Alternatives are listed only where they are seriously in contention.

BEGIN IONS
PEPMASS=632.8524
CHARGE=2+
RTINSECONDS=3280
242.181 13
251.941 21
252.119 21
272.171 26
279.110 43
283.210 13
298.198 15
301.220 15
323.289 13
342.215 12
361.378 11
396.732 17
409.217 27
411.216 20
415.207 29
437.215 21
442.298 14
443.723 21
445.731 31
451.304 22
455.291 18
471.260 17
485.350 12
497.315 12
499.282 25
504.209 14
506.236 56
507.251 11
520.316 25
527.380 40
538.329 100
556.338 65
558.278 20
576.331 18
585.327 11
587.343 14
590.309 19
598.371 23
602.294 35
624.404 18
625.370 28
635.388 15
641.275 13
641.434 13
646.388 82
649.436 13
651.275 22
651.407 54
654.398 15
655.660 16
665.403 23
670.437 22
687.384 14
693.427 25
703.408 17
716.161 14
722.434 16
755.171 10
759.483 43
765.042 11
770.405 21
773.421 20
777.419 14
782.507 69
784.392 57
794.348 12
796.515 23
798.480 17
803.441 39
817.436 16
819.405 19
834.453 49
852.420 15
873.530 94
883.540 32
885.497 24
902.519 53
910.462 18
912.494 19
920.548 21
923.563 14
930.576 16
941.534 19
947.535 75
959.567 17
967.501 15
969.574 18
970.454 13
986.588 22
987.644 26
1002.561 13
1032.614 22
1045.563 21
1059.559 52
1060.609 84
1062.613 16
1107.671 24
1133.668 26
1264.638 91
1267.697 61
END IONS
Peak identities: 873.53: y7; 1060.61: b9; 646.39: y5; 947.54: b8; 506.24: b4; 834.45: b7; 279.11: b2; 759.48: y6; 602.29: b5-NH3; 409.22: b7-NH3²⁺; 1133.67: y9; 1032.61: a9; 986.59: y8; 969.57: y8-NH3; 817.44: b7-NH3; 442.30: int. IKSI
Top candidate: MFINIKSILW 99%
Molecular formula: C62H97N13O13S
Mass error: -11.6 ppm
Share of listed intensity explained: 26%
Backbone bonds with an ion: 8 of 9
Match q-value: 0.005
Protein: Versican core protein (VCAN, P13611)
Residues: 1-10
Neutral mass: 1263.690 Da

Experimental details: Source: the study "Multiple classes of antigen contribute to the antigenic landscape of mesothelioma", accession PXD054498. The biological material was derived from Homo sapiens. The sample: material: pleural effusion cells; clinical group: epithelioid malignant pleural mesothelioma; extract: HLA class I peptides (W6/32 immunoprecipitation). The spectra come from peptides that were not subjected to protease digestion. The mass spectrometer used for acquisition was Bruker Daltonics timsTOF series.